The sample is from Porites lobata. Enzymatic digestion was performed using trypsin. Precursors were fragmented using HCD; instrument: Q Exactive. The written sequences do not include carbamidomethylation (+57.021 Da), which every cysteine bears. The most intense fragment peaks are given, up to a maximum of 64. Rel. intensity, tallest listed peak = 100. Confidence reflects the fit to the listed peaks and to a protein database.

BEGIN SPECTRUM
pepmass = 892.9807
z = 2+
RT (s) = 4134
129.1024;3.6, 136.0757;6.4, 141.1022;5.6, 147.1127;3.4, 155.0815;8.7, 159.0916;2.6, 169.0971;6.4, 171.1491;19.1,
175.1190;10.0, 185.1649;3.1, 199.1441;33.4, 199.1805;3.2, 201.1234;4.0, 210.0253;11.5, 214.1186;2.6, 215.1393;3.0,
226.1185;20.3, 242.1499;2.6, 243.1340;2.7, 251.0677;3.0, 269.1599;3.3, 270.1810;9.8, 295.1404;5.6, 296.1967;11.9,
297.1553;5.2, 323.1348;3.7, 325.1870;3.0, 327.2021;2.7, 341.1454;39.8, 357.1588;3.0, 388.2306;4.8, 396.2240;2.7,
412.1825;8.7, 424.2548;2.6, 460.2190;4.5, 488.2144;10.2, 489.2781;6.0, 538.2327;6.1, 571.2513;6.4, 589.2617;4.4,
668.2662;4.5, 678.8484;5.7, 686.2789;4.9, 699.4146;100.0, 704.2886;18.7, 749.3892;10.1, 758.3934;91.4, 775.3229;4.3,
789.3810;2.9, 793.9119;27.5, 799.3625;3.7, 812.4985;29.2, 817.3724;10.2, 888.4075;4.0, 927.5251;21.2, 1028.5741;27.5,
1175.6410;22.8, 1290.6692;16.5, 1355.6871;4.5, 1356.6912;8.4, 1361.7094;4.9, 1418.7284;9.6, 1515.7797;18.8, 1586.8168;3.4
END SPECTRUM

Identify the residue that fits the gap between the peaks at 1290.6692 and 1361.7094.
Observed 71.0402, residue mass 71.0371, matched to alanine (A).

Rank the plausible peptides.
VVAPGADFTDIPLTNVR 0.99

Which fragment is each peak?
* 699.4146 = y6
* 758.3934 = y14²⁺
* 341.1454 = int PGAD
* 199.1441 = b2
* 812.4985 = y7
* 1028.5741 = y9
* 793.9119 = y15²⁺
* 1175.6410 = y10
* 927.5251 = y8
* 226.1185 = int APG
* 171.1491 = a2
* 1515.7797 = y14
* 1290.6692 = y11
* 488.2144 = int PGADF
* 749.3892 = y14-H2O²⁺
* 175.1190 = y1
* 270.1810 = b3
* 1418.7284 = y13
* 155.0815 = int PG
* 169.0971 = int AP
* 489.2781 = y4
* 141.1022 = int AP-CO
* 297.1553 = int APGA
* 1361.7094 = y12
* 388.2306 = y3
* 589.2617 = int PGADFT
* 1586.8168 = y15
* 215.1393 = int LT
* 325.1870 = int VAPG
* 424.2548 = b5
* 214.1186 = int NV

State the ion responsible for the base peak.
Assignment for m/z 699.4146: y6, i.e. the last 6 residues (PLTNVR), charge 1+.

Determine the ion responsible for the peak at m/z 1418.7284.
Peak m/z 1418.7284 -> y13: the last 13 residues (GADFTDIPLTNVR), charge 1+.

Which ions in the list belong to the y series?
y1, y3, y4, y6, y7, y8, y9, y10, y11, y12, y13, y14 and y15.

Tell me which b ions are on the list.
b2, b3 and b5.